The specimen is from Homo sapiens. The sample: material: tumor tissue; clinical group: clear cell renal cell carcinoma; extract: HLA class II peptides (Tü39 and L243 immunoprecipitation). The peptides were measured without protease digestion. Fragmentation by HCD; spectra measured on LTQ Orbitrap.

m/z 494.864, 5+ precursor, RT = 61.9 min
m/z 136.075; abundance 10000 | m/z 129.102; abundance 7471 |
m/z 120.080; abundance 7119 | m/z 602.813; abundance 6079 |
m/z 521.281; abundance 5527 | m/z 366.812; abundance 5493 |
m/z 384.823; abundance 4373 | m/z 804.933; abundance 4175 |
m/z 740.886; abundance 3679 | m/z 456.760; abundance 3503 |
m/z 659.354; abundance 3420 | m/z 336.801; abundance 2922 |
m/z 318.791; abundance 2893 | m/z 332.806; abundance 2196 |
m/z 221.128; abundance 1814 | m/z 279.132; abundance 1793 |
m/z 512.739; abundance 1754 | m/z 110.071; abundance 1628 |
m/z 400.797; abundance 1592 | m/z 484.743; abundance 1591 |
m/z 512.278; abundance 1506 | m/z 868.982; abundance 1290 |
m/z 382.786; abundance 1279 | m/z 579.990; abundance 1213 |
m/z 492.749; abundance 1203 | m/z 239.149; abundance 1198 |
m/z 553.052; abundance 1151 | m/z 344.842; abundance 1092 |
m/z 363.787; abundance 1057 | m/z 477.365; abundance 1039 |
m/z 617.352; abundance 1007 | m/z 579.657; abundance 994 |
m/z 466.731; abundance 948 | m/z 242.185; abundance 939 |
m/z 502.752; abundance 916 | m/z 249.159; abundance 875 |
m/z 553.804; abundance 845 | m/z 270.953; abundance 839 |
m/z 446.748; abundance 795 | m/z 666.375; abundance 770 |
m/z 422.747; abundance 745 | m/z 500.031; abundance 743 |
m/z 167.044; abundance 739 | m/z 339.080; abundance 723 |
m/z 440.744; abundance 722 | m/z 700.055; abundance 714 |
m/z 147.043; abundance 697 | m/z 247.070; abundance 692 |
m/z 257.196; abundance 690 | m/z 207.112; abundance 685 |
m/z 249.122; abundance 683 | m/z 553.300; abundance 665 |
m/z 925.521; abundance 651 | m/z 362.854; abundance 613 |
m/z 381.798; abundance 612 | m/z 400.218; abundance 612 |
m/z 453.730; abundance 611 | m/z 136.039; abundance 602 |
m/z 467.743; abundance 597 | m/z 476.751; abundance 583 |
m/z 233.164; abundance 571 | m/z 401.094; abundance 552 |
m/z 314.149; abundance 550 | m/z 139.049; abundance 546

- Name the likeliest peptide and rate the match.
  1) NEETFLKKYLYEIARRHPY [almost certain]

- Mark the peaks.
  imm H at 110.071, imm F at 120.080, imm Y at 136.075, internal TF-CO at 221.128, internal LK at 242.185, internal TF at 249.122, internal KK at 257.196, y2+ at 279.132, y6++ at 400.218, y7++ at 456.760, y8-H2O++ at 512.278, y8++ at 521.281, y13+++ at 579.657, y13+++ M+1 at 579.990, y9++ at 602.813, y14+++ at 617.352, y10++ at 659.354, y15+++ at 666.375, y16+++ at 700.055, y11++ at 740.886, y12++ at 804.933, y13++ at 868.982, y14++ at 925.521